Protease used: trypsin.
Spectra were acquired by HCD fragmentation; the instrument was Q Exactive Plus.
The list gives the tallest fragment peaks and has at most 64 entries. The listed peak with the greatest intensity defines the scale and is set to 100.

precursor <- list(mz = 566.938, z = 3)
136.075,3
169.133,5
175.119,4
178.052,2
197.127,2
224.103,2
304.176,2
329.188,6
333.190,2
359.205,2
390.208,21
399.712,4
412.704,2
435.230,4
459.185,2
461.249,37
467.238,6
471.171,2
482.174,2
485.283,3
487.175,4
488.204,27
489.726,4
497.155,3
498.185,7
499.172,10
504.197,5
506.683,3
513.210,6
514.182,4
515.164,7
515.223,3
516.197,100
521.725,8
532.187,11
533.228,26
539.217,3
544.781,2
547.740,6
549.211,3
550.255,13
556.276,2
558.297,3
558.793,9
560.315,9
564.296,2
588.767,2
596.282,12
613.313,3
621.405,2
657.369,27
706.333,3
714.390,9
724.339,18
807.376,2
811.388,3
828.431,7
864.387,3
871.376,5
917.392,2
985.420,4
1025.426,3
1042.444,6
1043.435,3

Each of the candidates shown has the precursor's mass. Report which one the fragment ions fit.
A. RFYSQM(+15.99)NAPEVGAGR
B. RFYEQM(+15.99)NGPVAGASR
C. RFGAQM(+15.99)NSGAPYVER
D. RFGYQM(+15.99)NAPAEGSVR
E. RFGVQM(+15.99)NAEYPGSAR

Answer: B
Matches among the b and y ions: 3 for A, 17 for B, 2 for C, 2 for D and 4 for E.

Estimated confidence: very high
Fragment assignments: 461.249 = y5; 657.369 = y7; 390.208 = y4; 724.339 = b5; 596.282 = b4; 560.315 = y6; 714.390 = y8; 521.725 = b8^2; 828.431 = y9; 467.238 = b3; 1042.444 = b8; 513.210 = b8-NH3^2; 329.188 = y7^2; 871.376 = b6; 175.119 = y1; 985.420 = b7; 136.075 = immonium Y; 1025.426 = b8-NH3; 706.333 = b5-H2O; 333.190 = y3; 807.376 = b6-CH4SO; 304.176 = b2